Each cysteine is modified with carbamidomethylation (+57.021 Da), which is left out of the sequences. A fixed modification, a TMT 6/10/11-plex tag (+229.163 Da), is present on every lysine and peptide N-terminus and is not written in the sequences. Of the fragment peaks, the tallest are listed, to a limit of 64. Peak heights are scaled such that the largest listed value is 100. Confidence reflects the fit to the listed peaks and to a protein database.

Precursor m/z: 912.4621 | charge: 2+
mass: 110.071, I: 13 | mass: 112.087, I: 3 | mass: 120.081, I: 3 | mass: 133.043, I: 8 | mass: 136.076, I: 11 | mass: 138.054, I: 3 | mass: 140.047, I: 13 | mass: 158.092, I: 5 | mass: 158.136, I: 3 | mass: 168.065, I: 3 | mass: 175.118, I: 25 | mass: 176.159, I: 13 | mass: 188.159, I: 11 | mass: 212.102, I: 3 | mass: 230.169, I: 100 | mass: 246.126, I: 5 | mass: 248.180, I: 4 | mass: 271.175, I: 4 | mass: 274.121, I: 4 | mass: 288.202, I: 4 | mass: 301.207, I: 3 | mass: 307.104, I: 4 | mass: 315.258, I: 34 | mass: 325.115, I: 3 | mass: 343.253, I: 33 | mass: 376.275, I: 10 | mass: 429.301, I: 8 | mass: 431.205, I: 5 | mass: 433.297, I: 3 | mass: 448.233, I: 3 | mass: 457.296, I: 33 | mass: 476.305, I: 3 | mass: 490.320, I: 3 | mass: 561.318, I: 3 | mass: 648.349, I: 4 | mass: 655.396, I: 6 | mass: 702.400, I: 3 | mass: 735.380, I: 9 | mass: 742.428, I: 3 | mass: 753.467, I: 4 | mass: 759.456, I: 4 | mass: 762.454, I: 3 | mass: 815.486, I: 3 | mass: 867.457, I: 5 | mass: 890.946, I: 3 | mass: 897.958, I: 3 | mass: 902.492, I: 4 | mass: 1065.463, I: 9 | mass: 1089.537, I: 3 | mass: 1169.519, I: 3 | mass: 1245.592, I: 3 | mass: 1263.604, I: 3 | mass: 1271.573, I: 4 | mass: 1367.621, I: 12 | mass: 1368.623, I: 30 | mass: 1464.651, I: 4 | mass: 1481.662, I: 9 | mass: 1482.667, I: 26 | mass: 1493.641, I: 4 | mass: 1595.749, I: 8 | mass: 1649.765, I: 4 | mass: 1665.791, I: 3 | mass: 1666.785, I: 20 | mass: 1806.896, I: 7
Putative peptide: INPTSW[+31.9898]ESSICLR - 90%
Chemical formula: C75[13C]4H127N20[15N]O26S | Precursor error: +0.6 ppm | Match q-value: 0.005 | Protein: F5/8 type C domain-containing protein (NEMVEDRAFT_v1g86962, A7RMG0) | Residues: 134-146 | Residues whose order the peaks leave open: P3-T4, W6-E7
Annotated peaks: 230.169 cleaved tag, 315.258 a1, 343.253 b1, 457.296 b2, 175.118 y1, 1367.621 y11, 1065.463 y8-17, 735.380 y6, 1481.662 y12, 133.043 imm(C(cam)), 429.301 a2, 655.396 b4, 431.205 y3-17, 158.092 y1-17, 288.202 y2, 648.349 y5, 271.175 y2-17, 1464.651 y12-17, 1169.519 y9, 1089.537 b7, 448.233 y3, 1263.604 b9, 112.087 imm(R-17), 1245.592 b9-18, 561.318 y4, 742.428 b5

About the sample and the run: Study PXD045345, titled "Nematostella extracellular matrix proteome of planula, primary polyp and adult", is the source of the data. Species: Nematostella vectensis. Experimental condition: material: decellularized mesoglea (extracellular matrix). The digesting enzyme was trypsin. The mass spectrometer used for acquisition was Q Exactive.